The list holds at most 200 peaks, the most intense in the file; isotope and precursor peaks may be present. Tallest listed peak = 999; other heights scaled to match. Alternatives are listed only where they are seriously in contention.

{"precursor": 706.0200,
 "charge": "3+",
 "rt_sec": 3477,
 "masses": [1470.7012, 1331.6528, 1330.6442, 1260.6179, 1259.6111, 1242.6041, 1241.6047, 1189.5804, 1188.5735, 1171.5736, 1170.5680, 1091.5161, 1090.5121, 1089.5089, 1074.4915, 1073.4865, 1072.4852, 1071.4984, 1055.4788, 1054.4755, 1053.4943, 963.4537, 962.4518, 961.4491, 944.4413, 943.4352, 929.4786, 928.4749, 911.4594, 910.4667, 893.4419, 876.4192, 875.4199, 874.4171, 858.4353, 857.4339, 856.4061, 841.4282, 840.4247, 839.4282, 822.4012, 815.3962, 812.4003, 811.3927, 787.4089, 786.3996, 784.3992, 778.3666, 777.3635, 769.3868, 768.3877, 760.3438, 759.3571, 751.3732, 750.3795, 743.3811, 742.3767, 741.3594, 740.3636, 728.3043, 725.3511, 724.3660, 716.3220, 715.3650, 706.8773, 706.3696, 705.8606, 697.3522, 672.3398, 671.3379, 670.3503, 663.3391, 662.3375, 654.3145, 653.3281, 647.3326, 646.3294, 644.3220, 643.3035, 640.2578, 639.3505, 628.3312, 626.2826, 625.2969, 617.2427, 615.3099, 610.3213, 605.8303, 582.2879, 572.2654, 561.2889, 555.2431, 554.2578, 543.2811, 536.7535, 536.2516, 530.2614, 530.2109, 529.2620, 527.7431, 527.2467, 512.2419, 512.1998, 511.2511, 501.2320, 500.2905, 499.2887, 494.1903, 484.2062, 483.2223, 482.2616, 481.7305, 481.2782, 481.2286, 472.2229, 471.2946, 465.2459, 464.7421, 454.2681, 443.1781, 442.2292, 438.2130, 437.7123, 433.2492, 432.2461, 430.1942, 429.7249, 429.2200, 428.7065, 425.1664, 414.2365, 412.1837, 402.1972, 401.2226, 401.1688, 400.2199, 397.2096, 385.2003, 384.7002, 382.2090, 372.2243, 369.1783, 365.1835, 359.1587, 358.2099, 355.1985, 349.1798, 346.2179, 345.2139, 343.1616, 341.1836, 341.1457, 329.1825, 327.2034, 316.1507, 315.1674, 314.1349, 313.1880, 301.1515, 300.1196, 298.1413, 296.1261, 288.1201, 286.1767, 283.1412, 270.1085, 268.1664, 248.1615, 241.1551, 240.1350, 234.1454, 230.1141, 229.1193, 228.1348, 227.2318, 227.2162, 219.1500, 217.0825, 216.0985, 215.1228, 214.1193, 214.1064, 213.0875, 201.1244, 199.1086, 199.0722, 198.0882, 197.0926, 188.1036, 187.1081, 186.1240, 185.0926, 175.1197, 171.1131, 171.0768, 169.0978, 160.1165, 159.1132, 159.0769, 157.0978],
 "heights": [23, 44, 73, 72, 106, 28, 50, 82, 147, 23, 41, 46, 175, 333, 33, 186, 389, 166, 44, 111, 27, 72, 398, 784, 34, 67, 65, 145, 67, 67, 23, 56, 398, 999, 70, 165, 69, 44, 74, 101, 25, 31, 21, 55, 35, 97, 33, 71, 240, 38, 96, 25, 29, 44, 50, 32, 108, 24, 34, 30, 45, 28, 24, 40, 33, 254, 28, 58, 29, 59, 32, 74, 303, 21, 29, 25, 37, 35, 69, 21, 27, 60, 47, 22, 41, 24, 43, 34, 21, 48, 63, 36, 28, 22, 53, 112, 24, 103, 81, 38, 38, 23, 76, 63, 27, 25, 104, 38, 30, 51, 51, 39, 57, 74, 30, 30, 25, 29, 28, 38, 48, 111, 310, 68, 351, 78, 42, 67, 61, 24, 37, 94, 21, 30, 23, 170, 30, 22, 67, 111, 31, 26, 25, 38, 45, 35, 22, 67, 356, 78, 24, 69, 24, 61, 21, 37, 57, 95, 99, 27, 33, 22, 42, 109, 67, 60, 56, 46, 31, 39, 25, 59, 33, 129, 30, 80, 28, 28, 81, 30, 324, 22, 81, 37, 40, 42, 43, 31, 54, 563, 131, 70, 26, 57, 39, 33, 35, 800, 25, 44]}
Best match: SVVNVESAAAVQSPDTESPTK
Conf.: very high
Mods: none | Calculated monoisotopic mass: 2115.0332 Da | Bond coverage: 18 of 20 | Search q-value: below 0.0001 | Source protein: MICOS complex subunit (apool, Q58EI3) | Position in protein: 190-210 | Measured neutral mass: 2115.038 Da | Order not shown by the fragments: S1-V2, T20-K21
Annotation: {"157.0978": "int(SP-CO)", "159.0769": "int(SA)", "159.1132": "a2", "160.1165": "a2+i", "169.0978": "b2-H2O", "171.1131": "int(AV)", "185.0926": "int(SP)", "186.1240": "int(VN-CO)", "187.1081": "b2", "188.1036": "int(QS-CO)", "198.0882": "int(QS-H2O)", "199.0722": "int(ES-H2O)", "199.1086": "int(PT)", "201.1244": "int(VE-CO)", "213.0875": "int(PD)", "214.1193": "int(VN)", "215.1228": "int(VN)+i", "216.0985": "int(QS)", "217.0825": "int(ES)", "228.1348": "int(VQ)", "229.1193": "int(VE)", "230.1141": "int(SAA)", "248.1615": "y2", "268.1664": "b3-H2O", "270.1085": "int(ESA-H2O)", "286.1767": "b3", "288.1201": "int(ESA)", "296.1261": "int(PDT-H2O)", "298.1413": "int(VES-H2O)", "300.1196": "int(SPD)", "301.1515": "int(SAAA)", "313.1880": "int(VVN)", "314.1349": "int(PDT)", "315.1674": "int(VQS)", "316.1507": "int(VES)", "327.2034": "y3-H2O", "343.1616": "int(NVE)", "345.2139": "y3", "346.2179": "y3+i", "359.1587": "int(ESAA)", "372.2243": "a4", "382.2090": "b4-H2O", "400.2199": "b4", "401.1688": "int(SPDT)", "401.2226": "b4+i", "414.2365": "y4-H2O", "428.7065": "y8-H2O^2", "430.1942": "int(NVES)", "432.2461": "y4", "433.2492": "y4+i", "437.7123": "y8^2", "438.2130": "y8^2+i", "442.2292": "int(VNVE)", "443.1781": "int(PDTE)", "471.2946": "a5", "472.2229": "y9-H2O^2", "481.2286": "y9^2", "481.2782": "b5-H2O", "481.7305": "y9^2+i", "482.2616": "b5-NH3", "499.2887": "b5", "500.2905": "b5+i", "530.2109": "int(PDTES)", "536.2516": "y10-H2O^2", "536.7535": "y10-H2O^2+i", "543.2811": "y5-H2O", "561.2889": "y5", "610.3213": "b6-H2O", "628.3312": "b6", "644.3220": "y6-H2O", "662.3375": "y6", "663.3391": "y6+i", "697.3522": "b7-H2O", "715.3650": "b7", "759.3571": "y7-H2O", "760.3438": "y7-NH3", "768.3877": "b8-H2O", "769.3868": "b8-H2O+i", "777.3635": "y7", "778.3666": "y7+i", "786.3996": "b8", "787.4089": "b8+i", "839.4282": "b9-H2O", "840.4247": "b9-H2O+i", "841.4282": "b9-H2O+2i", "856.4061": "y8-H2O", "857.4339": "b9", "858.4353": "b9+i", "874.4171": "y8", "875.4199": "y8+i", "876.4192": "y8+2i", "910.4667": "b10-H2O", "928.4749": "b10", "929.4786": "b10+i", "943.4352": "y9-H2O", "944.4413": "y9-H2O+i", "961.4491": "y9", "962.4518": "y9+i", "963.4537": "y9+2i", "1071.4984": "y10-H2O", "1072.4852": "y10-NH3", "1073.4865": "y10-NH3+i", "1074.4915": "y10-NH3+2i", "1089.5089": "y10", "1090.5121": "y10+i", "1091.5161": "y10+2i", "1170.5680": "y11-H2O", "1171.5736": "y11-H2O+i", "1188.5735": "y11", "1189.5804": "y11+i", "1241.6047": "y12-H2O", "1242.6041": "y12-H2O+i", "1259.6111": "y12", "1260.6179": "y12+i", "1330.6442": "y13", "1331.6528": "y13+i", "1470.7012": "y15-H2O"}

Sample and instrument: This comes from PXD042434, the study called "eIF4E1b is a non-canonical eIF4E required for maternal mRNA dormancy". Species sampled: Danio rerio. The digestion used trypsin. Dissociation method: HCD.